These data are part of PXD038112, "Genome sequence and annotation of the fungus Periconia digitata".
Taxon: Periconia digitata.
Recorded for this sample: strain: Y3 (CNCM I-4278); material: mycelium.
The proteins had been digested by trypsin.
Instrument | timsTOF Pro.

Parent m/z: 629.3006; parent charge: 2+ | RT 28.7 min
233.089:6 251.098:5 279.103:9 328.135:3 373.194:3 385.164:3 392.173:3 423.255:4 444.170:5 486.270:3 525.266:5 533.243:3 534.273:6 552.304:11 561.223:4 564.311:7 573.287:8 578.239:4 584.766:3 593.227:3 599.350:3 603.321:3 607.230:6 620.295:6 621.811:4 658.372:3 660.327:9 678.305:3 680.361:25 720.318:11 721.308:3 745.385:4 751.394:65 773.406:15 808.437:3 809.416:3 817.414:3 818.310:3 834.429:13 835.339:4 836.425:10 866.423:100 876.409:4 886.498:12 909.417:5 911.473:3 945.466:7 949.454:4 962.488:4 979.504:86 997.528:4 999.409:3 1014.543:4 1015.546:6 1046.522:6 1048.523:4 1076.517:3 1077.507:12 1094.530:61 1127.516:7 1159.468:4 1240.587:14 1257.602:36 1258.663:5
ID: YDLDAQEYLK (very high)
Monoisotopic mass: 1256.5925 Da
Intensity explained: 60%
Bonds covered: 7 of 9
Organism: Periconia digitata
Measured neutral mass: 1256.587 Da
Order not fixed by the main ion series: Y8-K10
Marked peaks: 866.423 y7; 979.504 y8; 751.394 y6; 1094.530 y9; 680.361 y5; 1077.507 y9-NH3; 552.304 y4; 279.103 b2; 620.295 precursor-H2O²⁺; 444.170 internal-DAQE; 251.098 a2; 423.255 y3; 835.339 b7; 578.239 b5; 962.488 y8-NH3; 1076.517 y9-H2O; 818.310 b7-NH3; 392.173 b3